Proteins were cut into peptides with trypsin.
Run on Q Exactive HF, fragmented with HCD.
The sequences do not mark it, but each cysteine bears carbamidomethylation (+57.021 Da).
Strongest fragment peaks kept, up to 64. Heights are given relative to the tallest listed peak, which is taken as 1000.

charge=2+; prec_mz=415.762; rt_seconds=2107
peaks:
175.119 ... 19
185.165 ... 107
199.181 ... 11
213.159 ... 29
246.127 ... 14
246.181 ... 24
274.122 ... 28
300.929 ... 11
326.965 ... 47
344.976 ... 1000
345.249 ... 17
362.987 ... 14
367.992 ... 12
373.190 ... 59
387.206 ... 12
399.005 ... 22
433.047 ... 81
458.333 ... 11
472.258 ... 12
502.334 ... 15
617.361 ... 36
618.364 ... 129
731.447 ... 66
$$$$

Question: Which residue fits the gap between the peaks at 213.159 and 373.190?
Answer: The residue matching the gap of 160.031 is cysteine (C) with carbamidomethylation, residue mass 160.031.

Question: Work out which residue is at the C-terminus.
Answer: Lysine, symbol K.

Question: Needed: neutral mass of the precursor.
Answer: Taking the proton mass 1.00728 off the m/z and then multiplying by 2 gives 829.509 Da.

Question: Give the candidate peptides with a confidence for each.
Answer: VLCLVVK
Confidence: confident, 99%

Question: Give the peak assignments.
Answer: 618.364 = y5, 185.165 = a2, 731.447 = y6, 373.190 = b3, 213.159 = b2, 246.181 = y2, 345.249 = y3, 387.206 = internal-LCL, 472.258 = internal-CLVV, 458.333 = y4

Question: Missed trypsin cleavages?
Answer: No missed cleavages.

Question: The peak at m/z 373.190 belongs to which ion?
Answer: The m/z 373.190 peak is b3, meaning the first 3 residues (VLC), charge 1+.

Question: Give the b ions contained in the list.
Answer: b2 and b3.

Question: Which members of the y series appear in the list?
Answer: y2, y3, y4, y5 and y6.